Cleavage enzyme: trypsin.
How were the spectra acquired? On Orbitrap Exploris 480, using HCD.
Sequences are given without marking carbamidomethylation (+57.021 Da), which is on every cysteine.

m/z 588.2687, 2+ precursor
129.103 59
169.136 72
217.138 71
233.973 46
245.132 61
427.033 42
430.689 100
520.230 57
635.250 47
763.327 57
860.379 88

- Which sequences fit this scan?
  LMAPQDACNR - 0.99

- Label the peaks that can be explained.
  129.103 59 unassigned
169.136 72 unassigned
217.138 71 a_2+
233.973 46 unassigned
245.132 61 b_2+
427.033 42 unassigned
430.689 100 y_7++
520.230 57 y_4+
635.250 47 y_5+
763.327 57 y_6+
860.379 88 y_7+

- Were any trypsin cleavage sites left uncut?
  Missed cleavages: none.

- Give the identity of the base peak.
  For m/z 430.689, the assignment is y_7++: the last 7 residues (PQDACNR), charge 2+.